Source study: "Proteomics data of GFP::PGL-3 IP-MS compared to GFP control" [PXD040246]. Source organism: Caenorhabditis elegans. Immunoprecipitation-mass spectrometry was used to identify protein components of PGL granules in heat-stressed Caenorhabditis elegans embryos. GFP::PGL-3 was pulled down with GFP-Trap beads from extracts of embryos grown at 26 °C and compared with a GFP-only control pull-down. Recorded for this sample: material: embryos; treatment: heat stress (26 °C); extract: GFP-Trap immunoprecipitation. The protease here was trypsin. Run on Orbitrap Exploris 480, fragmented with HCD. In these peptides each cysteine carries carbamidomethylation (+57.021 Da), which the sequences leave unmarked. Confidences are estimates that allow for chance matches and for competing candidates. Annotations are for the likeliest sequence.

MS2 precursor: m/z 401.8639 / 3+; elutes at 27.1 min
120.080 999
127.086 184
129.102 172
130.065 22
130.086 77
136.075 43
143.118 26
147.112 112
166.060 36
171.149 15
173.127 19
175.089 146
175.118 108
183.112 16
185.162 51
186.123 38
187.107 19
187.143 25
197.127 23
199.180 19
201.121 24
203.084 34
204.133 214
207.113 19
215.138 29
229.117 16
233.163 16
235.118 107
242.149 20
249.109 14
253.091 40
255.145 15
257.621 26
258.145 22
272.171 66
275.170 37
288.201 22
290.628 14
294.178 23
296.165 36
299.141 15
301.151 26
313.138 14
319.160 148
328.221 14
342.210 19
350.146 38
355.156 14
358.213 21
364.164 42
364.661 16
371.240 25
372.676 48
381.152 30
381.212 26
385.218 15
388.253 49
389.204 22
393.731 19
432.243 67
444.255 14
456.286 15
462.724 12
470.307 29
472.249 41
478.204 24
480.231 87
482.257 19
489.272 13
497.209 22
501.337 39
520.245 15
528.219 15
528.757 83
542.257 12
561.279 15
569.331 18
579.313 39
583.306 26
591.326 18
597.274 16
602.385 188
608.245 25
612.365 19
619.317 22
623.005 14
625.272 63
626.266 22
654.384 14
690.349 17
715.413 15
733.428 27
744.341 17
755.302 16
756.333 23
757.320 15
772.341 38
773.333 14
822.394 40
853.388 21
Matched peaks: [(147.112, "y1 +K"), (204.133, "y2 +G"), (319.160, "y3 +D"), (432.243, "y4 +I"), (579.313, "y5 +F"), (822.394, "y7 +DQ"), (480.231, "y8^2 +H"), (528.757, "y9^2 +P"), (497.209, "b4"), (249.109, "b4^2"), (625.272, "b5 +Q"), (313.138, "b5^2"), (772.341, "b6 +F"), (129.102, "y1-H2O"), (130.086, "y1-NH3"), (186.123, "y2-H2O"), (187.107, "y2-NH3"), (301.151, "y3-H2O"), (690.349, "y6-NH3"), (608.245, "b5-NH3"), (597.274, "a5"), (744.341, "a6"), (201.121, "ID-CO internal"), (229.117, "ID internal"), (235.118, "PH internal"), (253.091, "HD internal"), (350.146, "PHD internal"), (381.152, "HDQ internal"), (478.204, "PHDQ internal"), (528.219, "HDQF internal"), (120.080, "Imm-F")]
Possible peptides:
  FPHDQFIDGK	very strong, 99%
PTMs: none
Monoisotopic mass: 1202.5720 Da
Matched intensity: 55%
Backbone bonds with an ion: 9 of 9
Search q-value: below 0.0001
From protein: 10-formyltetrahydrofolate dehydrogenase (alh-3, G5ECV9)
Location: 426-435
Precursor neutral mass: 1202.570 Da